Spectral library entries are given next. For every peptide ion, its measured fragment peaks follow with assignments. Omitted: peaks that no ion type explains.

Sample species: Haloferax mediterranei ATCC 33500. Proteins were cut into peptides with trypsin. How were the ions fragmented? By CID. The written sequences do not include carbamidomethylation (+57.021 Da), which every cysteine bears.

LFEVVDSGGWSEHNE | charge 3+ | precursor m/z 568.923
60.043	25	immonium S
86.097	34	immonium L/I
117.067	11	int SG-CO
120.080	24	immonium F
145.060	7	int SG
159.091	100	immonium W
160.092	11	immonium W iso1
199.142	17	int VV
233.164	49	a2
261.159	39	b2
317.108	10	int DSGG
336.132	9	int SEH-H2O
354.138	12	int SEH
388.160	10	int SGGW
390.202	28	b3
399.160	12	y3
401.160	8	y6²⁺
475.255	9	int FEVV
489.268	15	b4
510.200	15	y4-H2O
528.206	17	y4
615.236	58	y5
790.404	8	b7
858.343	15	y7
915.354	11	y8
1002.385	8	y9
1216.478	8	y11
Reliability: 99%

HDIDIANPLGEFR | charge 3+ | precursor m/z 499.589
70.065	95	immonium P
86.096	44	immonium L/I
87.055	51	immonium N
110.072	42	immonium H
186.086	12	int AN
253.094	35	b2
322.183	32	y2
333.168	19	b6²⁺
344.145	14	int DID
359.700	35	y6²⁺
390.185	12	b7²⁺
481.202	27	b4
493.918	42	precursor-NH3³⁺
508.249	100	y4
515.254	11	b10-NH3²⁺
566.294	16	y10²⁺
594.291	25	b5
665.325	38	b6
718.385	39	y6
779.368	66	b7
832.429	17	y7
Reliability: 99%